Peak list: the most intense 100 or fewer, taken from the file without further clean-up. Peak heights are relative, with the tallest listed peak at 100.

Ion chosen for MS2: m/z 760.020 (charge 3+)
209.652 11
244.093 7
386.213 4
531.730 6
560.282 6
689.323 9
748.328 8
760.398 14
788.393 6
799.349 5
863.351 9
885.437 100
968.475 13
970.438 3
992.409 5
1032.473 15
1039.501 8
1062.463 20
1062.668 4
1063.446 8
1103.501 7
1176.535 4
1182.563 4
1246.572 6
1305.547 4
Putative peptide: RM(ox)DESIDQALAM(ox)PVEEQQR - confident, 99%
Share of listed intensity explained: 74% | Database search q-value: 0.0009 | Source protein: Glucosylglycerol-phosphate synthase (ggpS, O65979)
Marked peaks: 885.437 y7+, 1062.463 b9+, 1032.473 y8+, 968.475 y8-CH4SO+, 863.351 b7+, 689.323 y5+, 748.328 b6+, 1103.501 y9+, 244.093 internal DQ, 560.282 y4+, 531.730 b9++, 788.393 y6+, 1246.572 b11+

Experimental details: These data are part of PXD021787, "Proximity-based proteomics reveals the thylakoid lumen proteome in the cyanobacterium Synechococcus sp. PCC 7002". Species listed for the study: Synechococcus sp. and Picosynechococcus sp. PCC 7002. Experimental condition: strain: PCC 7002; material: cells; medium: A+ medium, 37 °C, continuous light; treatment: biotin-phenol 2.5 mM 30 min then H2O2 10 mM 1 min (APEX2 labelling); extract: streptavidin enrichment of biotinylated proteins, on-bead trypsin digest. The peptides come from proteins digested with trypsin. Instrument for these spectra: Q Exactive HF-X. Fragment peaks have been charge-reduced to 1+ wherever their charge could be determined.